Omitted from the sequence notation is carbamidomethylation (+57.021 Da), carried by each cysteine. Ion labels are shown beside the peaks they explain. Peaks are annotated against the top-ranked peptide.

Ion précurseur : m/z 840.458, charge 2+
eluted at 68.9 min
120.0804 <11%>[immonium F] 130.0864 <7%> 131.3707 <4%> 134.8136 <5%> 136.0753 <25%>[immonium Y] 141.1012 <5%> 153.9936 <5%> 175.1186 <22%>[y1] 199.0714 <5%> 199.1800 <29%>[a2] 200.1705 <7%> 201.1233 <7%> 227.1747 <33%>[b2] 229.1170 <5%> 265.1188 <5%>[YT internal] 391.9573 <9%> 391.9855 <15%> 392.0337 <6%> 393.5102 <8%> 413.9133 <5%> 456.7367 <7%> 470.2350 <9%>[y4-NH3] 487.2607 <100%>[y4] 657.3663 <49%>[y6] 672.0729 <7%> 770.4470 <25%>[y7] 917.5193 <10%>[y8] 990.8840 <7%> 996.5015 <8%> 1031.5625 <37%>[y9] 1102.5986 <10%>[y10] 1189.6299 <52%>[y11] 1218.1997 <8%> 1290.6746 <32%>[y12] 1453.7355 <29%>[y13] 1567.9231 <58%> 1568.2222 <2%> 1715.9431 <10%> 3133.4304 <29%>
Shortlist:
* LLYTSANFLGIPTNR: confident
Elemental formula: C77H122N20O22; Calculated monoisotopic mass: 1678.9043 Da; Bond coverage: 10 of 14; Source protein: Arginase (Q6WVP6); Order not shown by the fragments: G10-I11, P12-N14

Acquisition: The sample was prepared from Schistosoma mansoni. Experimental condition: material: esophageal fragment of adult worm; time: adult, 45 days after mouse infection. Digestion: trypsin. Acquisition instrument: Q Exactive HF.